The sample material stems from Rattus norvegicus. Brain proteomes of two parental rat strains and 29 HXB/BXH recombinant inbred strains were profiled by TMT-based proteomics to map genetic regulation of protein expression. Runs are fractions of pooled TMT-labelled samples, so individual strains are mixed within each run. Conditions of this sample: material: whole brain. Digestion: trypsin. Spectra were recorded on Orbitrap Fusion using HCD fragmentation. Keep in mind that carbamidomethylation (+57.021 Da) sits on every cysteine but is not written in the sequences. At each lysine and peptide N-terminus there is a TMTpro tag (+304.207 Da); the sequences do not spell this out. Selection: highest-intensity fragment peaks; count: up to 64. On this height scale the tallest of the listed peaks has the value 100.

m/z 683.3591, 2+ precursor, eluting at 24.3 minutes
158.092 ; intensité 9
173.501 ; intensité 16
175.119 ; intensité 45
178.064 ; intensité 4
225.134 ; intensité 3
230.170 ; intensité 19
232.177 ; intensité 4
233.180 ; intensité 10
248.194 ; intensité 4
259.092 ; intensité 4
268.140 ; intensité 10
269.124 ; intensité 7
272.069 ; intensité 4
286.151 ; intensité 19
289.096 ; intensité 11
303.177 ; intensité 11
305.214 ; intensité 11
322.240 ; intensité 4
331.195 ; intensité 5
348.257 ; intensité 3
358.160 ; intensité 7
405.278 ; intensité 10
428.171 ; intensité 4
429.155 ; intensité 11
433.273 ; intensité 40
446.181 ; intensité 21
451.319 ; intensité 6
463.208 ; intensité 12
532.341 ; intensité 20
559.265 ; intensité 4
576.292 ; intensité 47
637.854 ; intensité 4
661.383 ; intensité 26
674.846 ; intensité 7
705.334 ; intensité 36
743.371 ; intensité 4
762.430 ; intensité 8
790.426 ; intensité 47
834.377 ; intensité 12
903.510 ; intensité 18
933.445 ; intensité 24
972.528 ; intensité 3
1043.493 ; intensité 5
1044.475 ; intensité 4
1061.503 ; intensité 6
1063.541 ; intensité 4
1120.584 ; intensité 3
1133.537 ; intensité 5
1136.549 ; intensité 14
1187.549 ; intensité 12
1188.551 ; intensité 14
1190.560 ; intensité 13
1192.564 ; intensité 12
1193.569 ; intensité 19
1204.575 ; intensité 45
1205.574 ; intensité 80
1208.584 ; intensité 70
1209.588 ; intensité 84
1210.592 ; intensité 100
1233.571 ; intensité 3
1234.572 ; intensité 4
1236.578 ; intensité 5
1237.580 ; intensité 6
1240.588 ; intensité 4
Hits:
- QVEELCQR, 99%
Modifications: only the fixed ones
Calculated monoisotopic mass: 1364.7043 Da
Error: -0.5 ppm
Cleavages seen: 7 of 7
From protein: E3 ubiquitin-protein ligase BRE1B (Rnf40, Q8CJB9)
Precursor neutral mass: 1364.704 Da
Residues whose order the peaks leave open: none
Assignments: 790.426 b4; 576.292 y4; 175.119 y1; 433.273 b1; 705.334 y5; 661.383 b3; 933.445 y7; 446.181 y3-17; 532.341 b2; 286.151 y2-17; 903.510 b5; 834.377 y6; 463.208 y3; 303.177 y2; 305.214 tag ion; 405.278 a1; 158.092 y1-17; 762.430 a4; 358.160 internal VEE; 674.846 parent-17^2+; 559.265 y4-17; 1063.541 b6